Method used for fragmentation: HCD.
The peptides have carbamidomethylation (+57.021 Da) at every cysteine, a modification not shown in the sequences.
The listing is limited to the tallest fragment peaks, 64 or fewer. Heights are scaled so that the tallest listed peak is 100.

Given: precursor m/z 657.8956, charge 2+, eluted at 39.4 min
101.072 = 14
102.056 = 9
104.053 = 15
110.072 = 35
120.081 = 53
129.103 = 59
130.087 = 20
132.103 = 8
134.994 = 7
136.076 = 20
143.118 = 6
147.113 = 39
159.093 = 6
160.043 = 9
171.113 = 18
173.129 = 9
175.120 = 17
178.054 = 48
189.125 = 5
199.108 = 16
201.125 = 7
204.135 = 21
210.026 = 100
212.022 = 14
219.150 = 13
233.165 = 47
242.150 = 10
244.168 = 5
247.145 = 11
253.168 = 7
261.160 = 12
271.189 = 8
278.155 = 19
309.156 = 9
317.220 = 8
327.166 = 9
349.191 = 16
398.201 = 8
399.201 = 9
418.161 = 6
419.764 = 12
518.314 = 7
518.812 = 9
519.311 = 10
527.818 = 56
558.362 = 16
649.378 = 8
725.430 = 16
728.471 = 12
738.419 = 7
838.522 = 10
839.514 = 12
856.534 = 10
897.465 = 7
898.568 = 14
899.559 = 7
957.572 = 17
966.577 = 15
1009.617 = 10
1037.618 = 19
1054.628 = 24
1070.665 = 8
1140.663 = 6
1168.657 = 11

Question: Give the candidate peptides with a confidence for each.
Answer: FIPTQAVGAIIGK, 99%

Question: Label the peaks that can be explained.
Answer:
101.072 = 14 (Q immonium)
102.056 = 9 (?)
104.053 = 15 (?)
110.072 = 35 (?)
120.081 = 53 (F immonium)
129.103 = 59 (y(1)-H2O)
130.087 = 20 (y(1)-NH3)
132.103 = 8 (?)
134.994 = 7 (?)
136.076 = 20 (?)
143.118 = 6 (?)
147.113 = 39 (y(1))
159.093 = 6 (?)
160.043 = 9 (?)
171.113 = 18 (?)
173.129 = 9 (?)
175.120 = 17 (?)
178.054 = 48 (?)
189.125 = 5 (?)
199.108 = 16 (?)
201.125 = 7 (?)
204.135 = 21 (y(2))
210.026 = 100 (?)
212.022 = 14 (?)
219.150 = 13 (?)
233.165 = 47 (a(2))
242.150 = 10 (int(GAI))
244.168 = 5 (?)
247.145 = 11 (?)
253.168 = 7 (?)
261.160 = 12 (b(2))
271.189 = 8 (?)
278.155 = 19 (?)
309.156 = 9 (int(PTQ-H2O))
317.220 = 8 (y(3))
327.166 = 9 (int(PTQ))
349.191 = 16 (?)
398.201 = 8 (?)
399.201 = 9 (?)
418.161 = 6 (?)
419.764 = 12 (?)
518.314 = 7 (?)
518.812 = 9 (y(11)-H2O 2+)
519.311 = 10 (y(11)-NH3 2+)
527.818 = 56 (y(11) 2+)
558.362 = 16 (y(6))
649.378 = 8 (p-NH3 2+)
725.430 = 16 (?)
728.471 = 12 (y(8))
738.419 = 7 (?)
838.522 = 10 (?)
839.514 = 12 (?)
856.534 = 10 (y(9))
897.465 = 7 (?)
898.568 = 14 (?)
899.559 = 7 (?)
957.572 = 17 (y(10))
966.577 = 15 (?)
1009.617 = 10 (?)
1037.618 = 19 (?)
1054.628 = 24 (y(11))
1070.665 = 8 (?)
1140.663 = 6 (?)
1168.657 = 11 (?)

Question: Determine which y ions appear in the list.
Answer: y1, y2, y3, y6, y8, y9, y10 and y11.

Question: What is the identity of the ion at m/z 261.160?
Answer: m/z 261.160 is b(2): the first 2 residues (FI), charge 1+.